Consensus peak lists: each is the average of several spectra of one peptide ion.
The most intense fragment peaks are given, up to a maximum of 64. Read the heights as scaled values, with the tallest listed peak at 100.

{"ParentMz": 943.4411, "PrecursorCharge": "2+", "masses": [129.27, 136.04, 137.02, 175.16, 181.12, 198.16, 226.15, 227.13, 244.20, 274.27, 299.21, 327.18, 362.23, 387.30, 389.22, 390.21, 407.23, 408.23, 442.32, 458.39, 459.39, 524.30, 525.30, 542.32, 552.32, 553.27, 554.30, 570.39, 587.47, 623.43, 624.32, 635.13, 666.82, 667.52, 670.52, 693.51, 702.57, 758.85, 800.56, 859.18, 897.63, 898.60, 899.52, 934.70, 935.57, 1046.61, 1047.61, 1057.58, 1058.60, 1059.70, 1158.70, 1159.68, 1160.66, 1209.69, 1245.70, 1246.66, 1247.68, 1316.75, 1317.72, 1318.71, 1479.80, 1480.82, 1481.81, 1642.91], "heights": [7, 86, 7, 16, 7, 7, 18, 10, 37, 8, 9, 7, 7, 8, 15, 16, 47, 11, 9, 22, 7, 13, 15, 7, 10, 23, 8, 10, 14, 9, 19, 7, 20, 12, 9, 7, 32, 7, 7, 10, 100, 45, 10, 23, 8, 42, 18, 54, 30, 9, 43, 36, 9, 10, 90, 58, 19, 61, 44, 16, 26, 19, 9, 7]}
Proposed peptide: QDYYASTC[+57.0215]PNVEAIVR
Probability: 99%
Elemental formula: C81H124N22O28S
Bond coverage: 13 of 15
Peak assignments:
- 136.04: imm Y
- 175.16: y1
- 226.15: b2-H2O
- 244.20: b2
- 274.27: y2
- 387.30: y3
- 389.22: b3-H2O
- 390.21: b3-NH3
- 407.23: b3
- 408.23: b3 iso1
- 458.39: y4
- 459.39: y4 iso1
- 542.32: a4
- 552.32: b4-H2O
- 553.27: b4-NH3
- 554.30: b4-NH3 iso1
- 570.39: b4 or y5-NH3
- 587.47: y5
- 623.43: y11++ or b5-H2O
- 624.32: b5-NH3
- 800.56: y7
- 897.63: y8
- 898.60: y8 iso1
- 934.70: precursor-H2O++
- 1057.58: y9
- 1058.60: y9 iso1
- 1158.70: y10
- 1159.68: y10 iso1
- 1245.70: y11
- 1246.66: y11 iso1
- 1316.75: y12
- 1317.72: y12 iso1
- 1479.80: y13
- 1480.82: y13 iso1
- 1642.91: y14

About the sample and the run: Biological source: Zea mays. Fragment ions were generated by HCD. Fragment m/z values are accurate only to about 0.5.